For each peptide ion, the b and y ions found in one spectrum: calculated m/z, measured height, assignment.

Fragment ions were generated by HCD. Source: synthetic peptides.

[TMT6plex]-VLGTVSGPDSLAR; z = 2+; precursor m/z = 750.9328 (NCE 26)
175.119 280 y1
246.156 30 y2
329.239 759 b1
359.240 20 y3
442.323 440 b2
446.272 999 y4
499.344 120 b3
600.392 170 b4
658.352 40 y6
699.460 280 b5
715.373 140 y7
786.492 180 b6
802.405 250 y8
843.514 90 b7
901.474 100 y9
1002.521 70 y10
1055.593 460 b9
1059.543 300 y11
1142.625 40 b10
1172.627 440 y12
1255.710 40 b11
1326.747 90 b12

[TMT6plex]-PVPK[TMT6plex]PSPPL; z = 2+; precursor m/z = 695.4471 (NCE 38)
132.102 20 y1
229.155 370 y2
326.207 999 y3
426.291 849 b2
440.805 500 b4++
489.331 40 b5++
510.292 80 y5
523.344 30 b3
532.847 759 b6++
581.373 60 b7++
629.900 30 b8++
867.550 50 y6
880.602 150 b4
964.603 440 y7
1063.671 30 y8
1064.687 160 b6
1161.740 50 b7

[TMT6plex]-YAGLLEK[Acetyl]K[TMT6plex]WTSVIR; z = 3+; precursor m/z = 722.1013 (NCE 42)
175.119 999 y1
288.203 130 y2
387.271 110 y3
393.234 470 b1
464.271 180 b2
474.303 200 y4
521.292 440 b3
575.351 100 y5
634.376 529 b4
644.901 170 y8++
702.437 310 b8++
709.422 90 y9++
747.460 190 b5
761.430 260 y6
795.476 110 b9++
822.506 90 y11++
851.017 100 y12++
876.503 220 b6
886.535 210 y13++
889.516 150 b11++
995.593 190 b13++
1288.794 140 y8

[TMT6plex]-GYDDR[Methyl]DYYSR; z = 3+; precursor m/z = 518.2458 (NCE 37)
175.119 300 y1
262.151 70 y2
287.192 70 b1
425.214 140 y3
425.716 30 b5++
437.214 350 y6++
450.255 110 b2
483.230 220 b6++
494.728 999 y7++
552.241 20 y8++
564.762 110 b7++
565.282 819 b3
588.278 260 y4
646.293 50 b8++
680.309 170 b4
689.809 90 b9++
703.305 180 y5

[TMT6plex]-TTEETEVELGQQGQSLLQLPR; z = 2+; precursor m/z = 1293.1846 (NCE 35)
175.119 140 y1
272.172 539 y2
331.218 410 b1
385.256 250 y3
432.266 230 b2
513.314 200 y4
561.308 420 b3
626.398 190 y5
690.351 529 b4
739.482 130 y6
791.398 360 b5
826.515 140 y7
920.441 999 b6
954.573 80 y8
1011.595 340 y9
1019.509 709 b7
1139.653 230 y10
1148.552 889 b8
1261.636 490 b9
1267.712 120 y11
1318.658 160 b10
1324.733 739 y12
1437.817 539 y13
1446.716 190 b11
1566.860 529 y14
1574.775 100 b12
1665.928 260 y15
1759.855 50 b14
1794.971 110 y16
1896.019 180 y17

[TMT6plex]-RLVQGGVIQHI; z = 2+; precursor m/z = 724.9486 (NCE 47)
132.102 40 y1
269.161 999 y2
386.271 400 b1
392.256 190 b5++
420.766 969 b6++
470.301 310 b7++
499.355 120 b2
526.843 60 b8++
598.424 120 b3
726.482 110 b4
783.504 160 b5
840.525 719 b6
939.594 420 b7
1052.678 150 b8
1180.736 50 b9

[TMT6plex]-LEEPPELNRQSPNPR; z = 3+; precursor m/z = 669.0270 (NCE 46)
175.119 320 y1
272.172 250 y2
343.254 320 b1
386.215 20 y3
427.733 30 y7++
472.297 619 b2
483.267 240 y4
541.297 100 y9++
570.299 190 y5
601.339 999 b3
654.361 60 b9++
698.358 230 y6
702.871 160 y12++
718.391 20 b10++
810.433 40 b12++
831.913 20 y14++
924.488 170 b6